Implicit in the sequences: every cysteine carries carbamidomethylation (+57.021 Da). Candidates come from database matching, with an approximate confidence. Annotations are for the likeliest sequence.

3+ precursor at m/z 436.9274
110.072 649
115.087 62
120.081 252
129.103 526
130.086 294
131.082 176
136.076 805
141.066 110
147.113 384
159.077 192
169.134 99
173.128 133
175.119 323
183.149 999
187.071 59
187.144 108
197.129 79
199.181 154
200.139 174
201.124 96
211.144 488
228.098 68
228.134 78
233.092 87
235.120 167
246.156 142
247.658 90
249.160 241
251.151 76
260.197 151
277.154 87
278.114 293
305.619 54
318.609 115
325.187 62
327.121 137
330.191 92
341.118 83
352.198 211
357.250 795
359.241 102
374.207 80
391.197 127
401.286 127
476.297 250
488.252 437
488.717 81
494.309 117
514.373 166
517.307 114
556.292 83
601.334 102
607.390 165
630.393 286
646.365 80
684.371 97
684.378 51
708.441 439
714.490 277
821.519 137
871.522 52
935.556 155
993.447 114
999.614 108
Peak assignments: 147.113 = y1 | 260.197 = y2 | 357.250 = y3 | 494.309 = y4 | 247.658 = y4++ | 607.390 = y5 | 708.441 = y6 | 821.519 = y7 | 211.144 = b2 | 374.207 = b3 | 488.252 = b4 | 601.334 = b5 | 129.103 = y1-H2O | 130.086 = y1-NH3 | 476.297 = y4-H2O | 684.371 = b6-H2O | 183.149 = a2 | 200.139 = internal-NI-CO | 228.134 = internal-NI | 235.120 = internal-HP | 249.160 = internal-LY-CO | 251.151 = internal-IH | 277.154 = internal-LY | 278.114 = internal-YN | 352.198 = internal-TIH | 391.197 = internal-LYN | 110.072 = imm. H | 136.076 = imm. Y
Match: PLYNITIHPLK, 99%
Modified residues: none
Elemental formula: C63H101N15O15
Monoisotopic mass: 1307.7602 Da
Mass error: +0.2 ppm
Backbone bonds with an ion: 9 of 10
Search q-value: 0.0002
Stretches of unproven order: P1-L2

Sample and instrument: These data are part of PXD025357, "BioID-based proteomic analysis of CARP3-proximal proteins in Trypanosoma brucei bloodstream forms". organism=Trypanosoma brucei. Sample details: material: cells; time: bloodstream form. Peptides were produced with trypsin as the protease. Instrument = Q Exactive. The peak lists were processed by MaxQuant, which moves fragments of known charge to their 1+ m/z.